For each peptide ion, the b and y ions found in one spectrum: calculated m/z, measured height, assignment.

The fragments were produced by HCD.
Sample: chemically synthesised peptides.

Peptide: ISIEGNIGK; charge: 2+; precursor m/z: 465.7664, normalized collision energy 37
817.441 | 76% [y8]
730.409 | 45% [y7]
617.325 | 100% [y6]
614.314 | 13% [b6]
488.283 | 89% [y5]
431.261 | 19% [y4]
365.708 | 2% [y7++]
317.218 | 56% [y3]
204.134 | 81% [y2]
201.123 | 75% [b2]
147.113 | 15% [y1]

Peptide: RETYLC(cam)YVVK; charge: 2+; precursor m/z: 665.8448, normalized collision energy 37
1184.577 | 9% [b9]
1174.581 | 1% [y9]
1085.508 | 45% [b8]
986.440 | 89% [b7]
823.377 | 100% [b6]
668.344 | 2% [y5]
663.346 | 77% [b5]
550.262 | 32% [b4]
508.313 | 3% [y4]
493.724 | 1% [b7++]
412.192 | 12% [b6++]
387.199 | 4% [b3]
345.250 | 7% [y3]
332.177 | 16% [b5++]
286.151 | 4% [b2]
246.181 | 54% [y2]
147.113 | 70% [y1]

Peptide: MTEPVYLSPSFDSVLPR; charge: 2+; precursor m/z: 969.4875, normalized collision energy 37
1576.837 | 15% [y14]
1479.784 | 6% [y13]
1380.716 | 43% [y12]
1217.652 | 49% [y11]
1104.568 | 94% [y10]
1017.536 | 100% [y9]
920.484 | 10% [y8]
833.452 | 6% [y7]
721.323 | 3% [b6]
686.383 | 9% [y6]
571.356 | 93% [y5]
558.259 | 4% [b5]
509.272 | 2% [y9++]
484.324 | 6% [y4]
459.191 | 7% [b4]
385.256 | 13% [y3]
362.138 | 8% [b3]
272.172 | 36% [y2]
233.095 | 14% [b2]
175.119 | 11% [y1]

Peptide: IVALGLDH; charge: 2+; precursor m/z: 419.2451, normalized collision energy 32
724.399 | 21% [y7]
625.330 | 78% [y6]
554.293 | 33% [y5]
441.209 | 61% [y4]
384.188 | 12% [y3]
284.197 | 20% [b3]
271.104 | 93% [y2]
213.160 | 56% [b2]
156.077 | 100% [y1]

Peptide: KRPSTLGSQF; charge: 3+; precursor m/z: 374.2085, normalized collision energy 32
827.473 | 4% [b8]
740.441 | 23% [b7]
683.420 | 14% [b6]
570.336 | 11% [b5]
469.288 | 1% [b4]
414.240 | 12% [b8++]
370.724 | 7% [b7++]
342.214 | 6% [b6++]
285.672 | 3% [b5++]
285.203 | 6% [b2]
166.086 | 100% [y1]

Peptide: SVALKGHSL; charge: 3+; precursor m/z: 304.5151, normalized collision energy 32
725.430 | 12% [y7]
654.393 | 21% [y6]
541.309 | 100% [y5]
413.214 | 45% [y4]
371.229 | 10% [b4]
363.219 | 9% [y7++]
356.193 | 42% [y3]
327.700 | 18% [y6++]
271.158 | 9% [y5++]
258.145 | 14% [b3]
219.134 | 32% [y2]
187.108 | 29% [b2]
132.102 | 73% [y1]
110.071 | 65% [immonium H]

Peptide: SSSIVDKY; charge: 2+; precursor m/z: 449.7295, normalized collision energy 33
811.420 | 7% [y7]
724.388 | 33% [y6]
717.378 | 1% [b7]
637.356 | 22% [y5]
524.271 | 100% [y4]
425.203 | 64% [y3]
375.187 | 3% [b4]
319.181 | 2% [y5++]
310.176 | 72% [y2]
262.103 | 9% [b3]
182.081 | 27% [y1]
175.071 | 50% [b2]

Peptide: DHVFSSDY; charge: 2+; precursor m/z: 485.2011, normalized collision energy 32
788.321 | 9% [b7]
673.294 | 3% [b6]
586.262 | 6% [b5]
499.230 | 21% [b4]
352.162 | 90% [b3]
297.108 | 13% [y2]
253.093 | 100% [b2]
182.081 | 75% [y1]

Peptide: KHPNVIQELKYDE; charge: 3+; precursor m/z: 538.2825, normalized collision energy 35
1037.515 | 2% [y8]
946.510 | 2% [b8]
924.431 | 11% [y7]
817.468 | 2% [b7]
796.372 | 13% [y6]
689.409 | 14% [b6]
674.343 | 1% [y11++]
667.330 | 19% [y5]
576.325 | 100% [b5]
554.246 | 31% [y4]
477.257 | 20% [b4]
473.759 | 2% [b8++]
426.151 | 8% [y3]
409.238 | 3% [b7++]
363.214 | 1% [b3]
345.208 | 8% [b6++]
288.666 | 19% [b5++]
266.161 | 40% [b2]
263.087 | 9% [y2]
239.132 | 8% [b4++]
148.060 | 20% [y1]

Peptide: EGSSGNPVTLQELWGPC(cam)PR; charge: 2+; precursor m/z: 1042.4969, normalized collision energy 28
1552.794 | 64% [y13]
1498.717 | 7% [b14]
1455.741 | 6% [y12]
1356.673 | 72% [y11]
1312.638 | 3% [b13]
1255.625 | 40% [y10]
1142.541 | 55% [y9]
1070.511 | 4% [b11]
1014.483 | 41% [y8]
977.976 | 3% [y18++]
949.465 | 3% [y17++]
942.453 | 14% [b10]
885.440 | 19% [y7]
862.433 | 3% [y15++]
829.369 | 9% [b9]
776.901 | 37% [y13++]
772.356 | 49% [y6]
728.321 | 24% [b8]
586.277 | 100% [y5]
532.200 | 23% [b6]
529.255 | 22% [y4]
272.172 | 7% [y2]
175.119 | 19% [y1]

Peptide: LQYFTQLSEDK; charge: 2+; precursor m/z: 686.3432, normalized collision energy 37
1130.536 | 33% [y9]
967.473 | 29% [y8]
820.405 | 39% [y7]
719.357 | 13% [y6]
653.329 | 5% [b5]
591.298 | 43% [y5]
478.214 | 67% [y4]
405.213 | 11% [b3]
391.182 | 12% [y3]
360.182 | 3% [y6++]
262.140 | 35% [y2]
242.150 | 100% [b2]
147.113 | 13% [y1]